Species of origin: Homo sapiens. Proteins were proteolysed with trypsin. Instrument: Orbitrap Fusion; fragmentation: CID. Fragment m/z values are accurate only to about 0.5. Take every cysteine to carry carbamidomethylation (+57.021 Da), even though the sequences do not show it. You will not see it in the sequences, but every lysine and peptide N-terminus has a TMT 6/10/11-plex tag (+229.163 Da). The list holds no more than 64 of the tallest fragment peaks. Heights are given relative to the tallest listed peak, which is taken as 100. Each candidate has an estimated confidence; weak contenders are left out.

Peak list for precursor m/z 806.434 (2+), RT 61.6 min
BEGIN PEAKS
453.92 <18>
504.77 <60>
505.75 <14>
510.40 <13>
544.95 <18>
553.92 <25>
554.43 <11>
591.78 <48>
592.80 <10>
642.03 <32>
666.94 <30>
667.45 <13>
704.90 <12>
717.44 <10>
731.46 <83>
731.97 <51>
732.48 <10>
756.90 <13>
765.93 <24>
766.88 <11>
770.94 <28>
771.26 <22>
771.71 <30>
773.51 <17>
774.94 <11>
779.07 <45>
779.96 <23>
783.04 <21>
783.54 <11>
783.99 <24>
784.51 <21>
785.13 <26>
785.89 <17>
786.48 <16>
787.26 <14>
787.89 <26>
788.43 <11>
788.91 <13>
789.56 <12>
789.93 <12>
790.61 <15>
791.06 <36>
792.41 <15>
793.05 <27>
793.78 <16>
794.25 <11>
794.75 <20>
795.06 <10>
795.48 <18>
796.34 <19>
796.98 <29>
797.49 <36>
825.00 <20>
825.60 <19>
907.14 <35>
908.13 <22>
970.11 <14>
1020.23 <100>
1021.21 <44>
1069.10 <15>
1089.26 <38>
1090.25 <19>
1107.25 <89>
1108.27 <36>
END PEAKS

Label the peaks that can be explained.
504.77 y4; 505.75 y4 iso1; 591.78 y5; 592.80 y5 iso1; 642.03 b4; 704.90 y6; 779.07 b5; 779.96 b5 iso1; 796.98 p-H2O++; 907.14 b6; 908.13 b6 iso1; 970.11 y8; 1020.23 b7; 1021.21 b7 iso1; 1069.10 y9; 1089.26 b8-H2O; 1107.25 b8; 1108.27 b8 iso1

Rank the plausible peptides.
VITVHQISPEEM, good

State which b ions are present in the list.
b4, b5, b6, b7 and b8.